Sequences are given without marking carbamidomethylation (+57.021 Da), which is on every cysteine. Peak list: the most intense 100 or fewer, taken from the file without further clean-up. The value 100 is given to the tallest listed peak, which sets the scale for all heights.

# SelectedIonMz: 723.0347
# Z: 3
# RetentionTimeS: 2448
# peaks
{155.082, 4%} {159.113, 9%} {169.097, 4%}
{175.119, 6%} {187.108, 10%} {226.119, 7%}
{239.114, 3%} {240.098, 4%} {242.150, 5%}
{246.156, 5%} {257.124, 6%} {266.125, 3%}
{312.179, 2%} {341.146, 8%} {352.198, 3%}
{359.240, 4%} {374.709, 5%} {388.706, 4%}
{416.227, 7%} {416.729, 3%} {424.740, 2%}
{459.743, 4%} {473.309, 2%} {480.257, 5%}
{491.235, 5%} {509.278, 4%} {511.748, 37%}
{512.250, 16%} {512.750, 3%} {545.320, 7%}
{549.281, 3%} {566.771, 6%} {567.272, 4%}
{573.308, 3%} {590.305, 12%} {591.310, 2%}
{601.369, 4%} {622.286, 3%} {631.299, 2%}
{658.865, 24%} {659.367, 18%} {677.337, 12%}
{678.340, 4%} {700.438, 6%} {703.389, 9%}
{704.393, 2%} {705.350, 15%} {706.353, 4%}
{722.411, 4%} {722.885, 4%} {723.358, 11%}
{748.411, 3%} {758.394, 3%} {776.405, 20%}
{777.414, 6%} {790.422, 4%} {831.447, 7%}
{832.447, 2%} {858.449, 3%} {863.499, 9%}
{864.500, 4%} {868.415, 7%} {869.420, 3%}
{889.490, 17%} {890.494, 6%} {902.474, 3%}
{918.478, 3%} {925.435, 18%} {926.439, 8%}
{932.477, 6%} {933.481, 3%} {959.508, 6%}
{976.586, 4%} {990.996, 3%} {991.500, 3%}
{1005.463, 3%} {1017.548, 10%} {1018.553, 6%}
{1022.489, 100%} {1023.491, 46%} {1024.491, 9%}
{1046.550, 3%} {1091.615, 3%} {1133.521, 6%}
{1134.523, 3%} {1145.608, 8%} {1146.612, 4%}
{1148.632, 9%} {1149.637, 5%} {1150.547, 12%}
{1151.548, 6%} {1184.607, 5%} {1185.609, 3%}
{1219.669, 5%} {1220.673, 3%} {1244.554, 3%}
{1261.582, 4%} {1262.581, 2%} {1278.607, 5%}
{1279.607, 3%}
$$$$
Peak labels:
- 1022.489: y8
- 1023.491: y8 13C
- 511.748: y8^2+
- 776.405: b7
- 925.435: y7
- 889.490: b8
- 512.250: y8^2+ 13C
- 705.350: y5
- 677.337: b6
- 1150.547: y9
- 590.305: PQHQV internal
- 1017.548: b9
- 187.108: b2
- 159.113: a2
- 703.389: PQHQVI internal
- 1024.491: y8 13C2
- 1145.608: b10
- 926.439: y7 13C
- 868.415: y6
- 545.320: y4
- 1133.521: y9-NH3
- 890.494: b8 13C
- 175.119: y1
- 257.124: QQ internal
- 777.414: b7 13C
- 1151.548: y9 13C
- 1018.553: b9 13C
- 1278.607: y10
- 491.235: PQHQ internal
- 246.156: y2
- 242.150: IQ internal
- 509.278: b9^2+
- 706.353: y5 13C
- 169.097: b2-H2O
- 388.706: b7^2+
- 155.082: PG internal
- 359.240: y3
- 1261.582: y10-NH3
- 1146.612: b10 13C
- 678.340: b6 13C
- 573.308: b10^2+
- 1279.607: y10 13C
- 869.420: y6 13C
- 1134.523: y9-NH3 13C
- 758.394: b7-H2O
- 748.411: a7
- 549.281: b5
- 990.996: y16^2+
- 991.500: y16^2+ 13C
- 266.125: QH internal
- 512.750: y8^2+ 13C2
- 1005.463: y8-NH3
- 631.299: y10-NH3^2+
- 1262.581: y10-NH3 13C
- 591.310: PQHQV internal 13C
- 704.393: PQHQVI internal 13C
Peptide: VSPQHQVIQQPGYCWLAR
ID confidence: 0.99
Formula: C97H147N29O26S | Theoretical neutral mass: 2166.0793 Da | Mass error: +1.4 ppm | Matched intensity: 69% | Cleavages seen: 14 of 17 | Source protein: Riboflavin biosynthesis protein RibD (ribD, A0A6L9JQX8) | Organism: Photorhabdus laumondii | Neutral mass: 2166.082 Da | Order not shown by the fragments: V1-S2, P3-H5
Probable second peptide in the scan: GAPAGDLYVQVQVK, 2+, precursor 722.89. Ions: b3 226.119, y4 473.309, y5 601.369, y6 700.438, y7 863.499, y8 976.586, y9 1091.615, y10 1148.632, y11 1219.669

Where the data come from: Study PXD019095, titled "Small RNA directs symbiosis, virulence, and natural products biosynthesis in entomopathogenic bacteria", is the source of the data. The sample analysed here came from Photorhabdus laumondii. The digest was prepared with trypsin. Data acquired on Q Exactive.